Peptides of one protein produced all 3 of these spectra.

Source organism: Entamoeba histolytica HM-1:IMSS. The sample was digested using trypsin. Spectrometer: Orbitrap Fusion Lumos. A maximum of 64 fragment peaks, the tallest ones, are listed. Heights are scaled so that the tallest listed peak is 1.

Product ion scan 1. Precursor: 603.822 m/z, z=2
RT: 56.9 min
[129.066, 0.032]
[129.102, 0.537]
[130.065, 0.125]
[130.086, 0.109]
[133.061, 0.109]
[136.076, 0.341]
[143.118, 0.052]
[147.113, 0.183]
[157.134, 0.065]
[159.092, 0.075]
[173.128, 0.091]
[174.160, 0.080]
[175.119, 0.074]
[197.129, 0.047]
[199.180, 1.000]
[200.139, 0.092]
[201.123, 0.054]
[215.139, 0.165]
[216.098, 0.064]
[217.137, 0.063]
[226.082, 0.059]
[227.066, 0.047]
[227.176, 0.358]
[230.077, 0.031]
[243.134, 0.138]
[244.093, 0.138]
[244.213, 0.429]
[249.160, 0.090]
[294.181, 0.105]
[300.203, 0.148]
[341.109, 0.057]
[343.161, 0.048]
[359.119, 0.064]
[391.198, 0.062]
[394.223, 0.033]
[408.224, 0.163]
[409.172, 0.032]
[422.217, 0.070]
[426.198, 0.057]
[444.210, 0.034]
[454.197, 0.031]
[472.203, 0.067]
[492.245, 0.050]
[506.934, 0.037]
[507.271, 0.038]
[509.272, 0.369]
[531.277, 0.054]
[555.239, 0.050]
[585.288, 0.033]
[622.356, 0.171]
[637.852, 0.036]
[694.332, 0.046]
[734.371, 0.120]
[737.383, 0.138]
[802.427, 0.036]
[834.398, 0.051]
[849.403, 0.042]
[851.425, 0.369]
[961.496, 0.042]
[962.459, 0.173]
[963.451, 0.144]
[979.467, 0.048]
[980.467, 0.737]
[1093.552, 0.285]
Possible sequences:
#1 ILENDITNFK, 99%
Fragment ions:
y1 147.113
y2 294.181
y3 408.224
y4 509.272
y5 622.356
y6 737.383
y7 851.425
y8 980.467
y9 1093.552
b2 227.176
b5 585.288
y1-18 129.102
y1-17 130.086
y3-17 391.198
y4-17 492.245
y7-17 834.398
y8-18 962.459
y8-17 963.451
a2 199.180
internal IT-18 197.129
internal IT 215.139
internal TN 216.098
internal EN-18 226.082
internal ND 230.077
internal LE 243.134
internal EN 244.093
internal END-18 341.109
internal NDI 343.161
internal END 359.119
internal NDIT 444.210
internal LEND 472.203

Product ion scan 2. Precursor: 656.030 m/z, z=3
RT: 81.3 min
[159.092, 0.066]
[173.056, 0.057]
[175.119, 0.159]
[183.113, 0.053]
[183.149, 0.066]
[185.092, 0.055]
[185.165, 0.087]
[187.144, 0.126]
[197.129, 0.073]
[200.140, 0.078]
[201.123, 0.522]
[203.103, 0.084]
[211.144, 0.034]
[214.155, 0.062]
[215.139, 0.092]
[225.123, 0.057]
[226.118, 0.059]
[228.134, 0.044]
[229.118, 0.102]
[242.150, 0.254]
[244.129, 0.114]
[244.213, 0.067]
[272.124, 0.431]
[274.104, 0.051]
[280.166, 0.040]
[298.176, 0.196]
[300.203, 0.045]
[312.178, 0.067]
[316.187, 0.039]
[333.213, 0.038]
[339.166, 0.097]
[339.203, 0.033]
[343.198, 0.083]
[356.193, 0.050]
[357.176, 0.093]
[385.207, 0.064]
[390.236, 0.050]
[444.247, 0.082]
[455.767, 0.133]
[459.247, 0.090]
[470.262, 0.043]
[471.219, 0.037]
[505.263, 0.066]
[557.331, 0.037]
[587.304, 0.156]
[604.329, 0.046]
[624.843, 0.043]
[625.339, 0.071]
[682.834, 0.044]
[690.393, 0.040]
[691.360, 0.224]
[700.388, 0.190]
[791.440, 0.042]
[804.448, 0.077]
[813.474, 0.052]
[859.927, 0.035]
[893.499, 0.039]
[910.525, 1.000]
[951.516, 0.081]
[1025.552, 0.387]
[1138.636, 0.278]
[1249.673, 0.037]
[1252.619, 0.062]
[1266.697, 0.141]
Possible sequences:
#1 GDVITTLQLDPILQFHR, 99%
Fragment ions:
y1 175.119
y2 312.178
y3 459.247
y6 813.474
y7 910.525
y7(2+) 455.767
y8 1025.552
y9 1138.636
y11(2+) 690.393
y13(2+) 791.440
b2 173.056
b3 272.124
b4 385.207
b6 587.304
b7 700.388
b12 1266.697
y7-17 893.499
y10-18(2+) 624.843
y10-17(2+) 625.339
b12-17 1249.673
a3 244.129
internal PI-28 183.149
internal TT-18 185.092
internal IT-28 187.144
internal IT-18 197.129
internal LD-28 201.123
internal TT 203.103
internal PI 211.144
internal LQ-28 214.155
internal IT 215.139
internal LD 229.118
internal LQ 242.150
internal ITT-18 298.176
internal ITT 316.187
internal TLQ 343.198
internal QLD 357.176
internal TTLQ 444.247
internal LQLD 470.262

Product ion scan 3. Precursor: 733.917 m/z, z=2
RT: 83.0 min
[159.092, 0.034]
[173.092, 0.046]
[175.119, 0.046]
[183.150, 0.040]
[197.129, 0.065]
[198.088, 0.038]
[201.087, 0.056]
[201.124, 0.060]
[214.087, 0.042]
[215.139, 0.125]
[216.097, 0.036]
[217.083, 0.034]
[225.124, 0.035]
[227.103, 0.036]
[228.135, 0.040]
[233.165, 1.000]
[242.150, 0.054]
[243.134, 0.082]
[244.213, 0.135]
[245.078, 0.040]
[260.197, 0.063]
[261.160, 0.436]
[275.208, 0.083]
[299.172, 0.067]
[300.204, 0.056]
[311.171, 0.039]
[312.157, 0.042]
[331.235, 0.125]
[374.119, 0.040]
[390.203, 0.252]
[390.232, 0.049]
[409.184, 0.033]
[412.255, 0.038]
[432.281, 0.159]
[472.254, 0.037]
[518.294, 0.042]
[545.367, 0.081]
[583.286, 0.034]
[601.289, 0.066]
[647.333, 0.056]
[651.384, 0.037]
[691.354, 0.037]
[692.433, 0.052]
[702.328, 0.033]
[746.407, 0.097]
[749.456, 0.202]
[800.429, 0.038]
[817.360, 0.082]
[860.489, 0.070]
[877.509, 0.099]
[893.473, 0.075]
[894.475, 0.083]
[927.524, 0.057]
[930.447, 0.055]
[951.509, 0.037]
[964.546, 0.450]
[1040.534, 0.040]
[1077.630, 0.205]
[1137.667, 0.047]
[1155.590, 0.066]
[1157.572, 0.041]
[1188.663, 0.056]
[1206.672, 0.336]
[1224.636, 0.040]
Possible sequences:
#1 FIELSQGFLTALK, 99%
Fragment ions:
y2 260.197
y3 331.235
y4 432.281
y5 545.367
y6 692.433
y7 749.456
y8 877.509
y9 964.546
y10 1077.630
y11 1206.672
b2 261.160
b3 390.203
y8-17 860.489
y11-18 1188.663
a2 233.165
internal TA 173.092
internal LT-18 197.129
internal SQ-18 198.088
internal LS 201.124
internal LT 215.139
internal SQ 216.097
internal IE-18 225.124
internal IE 243.134

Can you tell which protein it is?
Translation initiation factor eIF2B subunit epsilon (EHI_131020, C4LXH0).

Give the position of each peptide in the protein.
GDVITTLQLDPILQFHR (111-127), ILENDITNFK (236-245), FIELSQGFLTALK (593-605).

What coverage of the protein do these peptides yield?
They account for 40 of the protein's 634 residues (6%).